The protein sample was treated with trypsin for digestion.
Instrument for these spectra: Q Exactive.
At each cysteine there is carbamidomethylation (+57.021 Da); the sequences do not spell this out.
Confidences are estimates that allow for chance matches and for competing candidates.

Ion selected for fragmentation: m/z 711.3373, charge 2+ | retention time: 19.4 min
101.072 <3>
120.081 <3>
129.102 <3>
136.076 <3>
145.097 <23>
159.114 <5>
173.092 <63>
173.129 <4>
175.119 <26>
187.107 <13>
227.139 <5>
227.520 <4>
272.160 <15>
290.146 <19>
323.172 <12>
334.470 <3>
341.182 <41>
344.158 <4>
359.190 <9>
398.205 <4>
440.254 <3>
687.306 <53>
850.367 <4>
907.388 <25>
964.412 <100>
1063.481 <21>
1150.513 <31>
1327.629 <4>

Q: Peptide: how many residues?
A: 14 amino acid residues.

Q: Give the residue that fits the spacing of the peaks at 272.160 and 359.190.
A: Subtraction gives 87.030, which matches the residue mass of serine (S) (87.032).

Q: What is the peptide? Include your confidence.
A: TAVSVGGYPGQDDR
ID confidence: firm

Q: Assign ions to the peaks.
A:
* 964.412 = y9
* 173.092 = b2
* 687.306 = y6
* 341.182 = b4-H2O
* 1150.513 = y11
* 175.119 = y1
* 907.388 = y8
* 145.097 = a2
* 1063.481 = y10
* 290.146 = y2
* 272.160 = b3
* 187.107 = int VS
* 359.190 = b4
* 159.114 = int VS-CO
* 850.367 = y7
* 440.254 = b5-H2O
* 136.076 = imm. Y
* 101.072 = imm. Q

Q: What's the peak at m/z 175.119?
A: m/z 175.119 is y1: the last residue (R), charge 1+.

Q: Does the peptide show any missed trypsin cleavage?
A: None.

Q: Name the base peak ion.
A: The signal at m/z 964.412 corresponds to y9, namely the last 9 residues (GGYPGQDDR), charge 1+.